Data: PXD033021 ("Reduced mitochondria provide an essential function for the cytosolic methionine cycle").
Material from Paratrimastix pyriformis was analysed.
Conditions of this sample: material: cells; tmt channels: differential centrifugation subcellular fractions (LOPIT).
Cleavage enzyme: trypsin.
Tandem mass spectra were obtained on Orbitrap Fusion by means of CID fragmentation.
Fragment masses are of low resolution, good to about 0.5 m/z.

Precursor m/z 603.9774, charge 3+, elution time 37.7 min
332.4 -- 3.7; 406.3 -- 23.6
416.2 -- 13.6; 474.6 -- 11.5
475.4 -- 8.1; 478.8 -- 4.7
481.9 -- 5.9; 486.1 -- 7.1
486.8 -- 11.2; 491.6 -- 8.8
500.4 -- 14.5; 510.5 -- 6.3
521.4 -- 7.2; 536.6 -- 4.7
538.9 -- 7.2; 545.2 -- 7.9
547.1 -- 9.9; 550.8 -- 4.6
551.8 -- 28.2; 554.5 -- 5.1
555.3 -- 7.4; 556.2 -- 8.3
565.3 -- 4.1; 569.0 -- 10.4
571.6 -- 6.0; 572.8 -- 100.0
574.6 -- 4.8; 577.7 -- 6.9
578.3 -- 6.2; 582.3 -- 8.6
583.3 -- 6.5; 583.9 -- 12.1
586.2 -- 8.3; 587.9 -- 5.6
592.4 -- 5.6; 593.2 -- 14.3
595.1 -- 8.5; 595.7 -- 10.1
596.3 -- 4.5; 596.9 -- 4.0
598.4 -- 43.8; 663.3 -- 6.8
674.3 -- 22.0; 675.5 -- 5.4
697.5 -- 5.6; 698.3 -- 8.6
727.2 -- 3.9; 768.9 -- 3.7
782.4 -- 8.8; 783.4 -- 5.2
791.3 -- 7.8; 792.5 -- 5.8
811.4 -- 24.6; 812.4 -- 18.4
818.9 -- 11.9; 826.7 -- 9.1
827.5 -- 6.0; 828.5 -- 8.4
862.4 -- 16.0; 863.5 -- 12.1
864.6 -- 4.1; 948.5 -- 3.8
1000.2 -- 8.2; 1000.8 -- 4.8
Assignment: [TMT6plex]-AYQAAGAHHEEGLAR [0.99]
Monoisotopic mass: 1808.9121 Da | Mass error: -0.9 ppm | Share of listed intensity explained: 35% | Bonds covered: 9 of 14 | From protein: Uncharacterized protein (PAPYR_3921, A0ABQ8UKZ2) | Taxon: Paratrimastix pyriformis | Observed mass: 1808.910 Da | Order not shown by the fragments: A1-Q3, G12-R15
Identified fragments: 416.2 [y4]; 545.2 [y5 +E]; 674.3 [y6 +E]; 811.4 [y7 +H]; 406.3 [y7(2+)]; 948.5 [y8 +H]; 474.6 [y8(2+)]; 510.5 [y9(2+) +A]; 538.9 [y10(2+) +G]; 592.4 [b3 +[TMT6plex]-AYQ]; 663.3 [b4 +A]; 791.3 [b6 +AG]; 862.4 [b7 +A]; 500.4 [b8(2+) +H]; 569.0 [b9(2+) +H]; 698.3 [b11(2+) +EE]; 598.4 [p-H2O(3+)]; 675.5 [y6 M+1]